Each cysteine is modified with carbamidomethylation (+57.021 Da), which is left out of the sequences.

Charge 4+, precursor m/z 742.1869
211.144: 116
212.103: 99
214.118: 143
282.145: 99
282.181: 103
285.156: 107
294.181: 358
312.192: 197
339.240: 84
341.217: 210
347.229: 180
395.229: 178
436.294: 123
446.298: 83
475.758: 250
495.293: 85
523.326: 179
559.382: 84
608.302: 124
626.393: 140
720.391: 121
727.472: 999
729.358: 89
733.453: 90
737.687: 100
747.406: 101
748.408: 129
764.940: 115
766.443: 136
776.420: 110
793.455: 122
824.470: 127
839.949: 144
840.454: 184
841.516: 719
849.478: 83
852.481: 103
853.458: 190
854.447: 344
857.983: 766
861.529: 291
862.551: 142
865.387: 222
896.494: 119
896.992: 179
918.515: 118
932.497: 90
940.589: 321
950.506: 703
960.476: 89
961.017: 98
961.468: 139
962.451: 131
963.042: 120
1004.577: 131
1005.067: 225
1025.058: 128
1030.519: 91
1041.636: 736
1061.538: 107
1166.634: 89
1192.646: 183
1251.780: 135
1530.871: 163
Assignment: SPPLKPIQPKPTIMGEPITVNPALVSLK [0.99]
Calculated monoisotopic mass: 2964.7086 Da | Error: +3.3 ppm | Precursor neutral mass: 2964.718 Da | Order taken from the database: S1-P3, P6-I7, K10-M14, P17-I18, P22-A23, S26-K28
Identified fragments: internal-PL at 211.144, internal-NP at 212.103, internal-VN at 214.118, b3 at 282.145, internal-PAL at 282.181, internal-PTI-18 at 294.181, internal-PTI at 312.192, internal-PLK at 339.240, y3 at 347.229, b4 at 395.229, internal-PPLK at 436.294, y4 at 446.298, b5 at 523.326, y5 at 559.382, y12^2+ at 626.393, y7 at 727.472, b7 at 733.453, prec-18^4+ at 737.687, b14^2+ at 764.940, y15-17^2+ at 776.420, b15^2+ at 793.455, y8 at 841.516, b16-17^2+ at 849.478, b16^2+ at 857.983, b8 at 861.529, y9 at 940.589, b18^2+ at 963.042, y19^2+ at 1004.577, b19-17^2+ at 1005.067, y10 at 1041.636, y12 at 1251.780

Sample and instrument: Sample origin: Homo sapiens. Experimental condition: strain: U2OS; treatment: hydroxyurea; time: 24 h; extract: His10-SUMO-2 conjugate purification (denaturing). Cleavage enzyme: trypsin. Note that fragmentation was by HCD.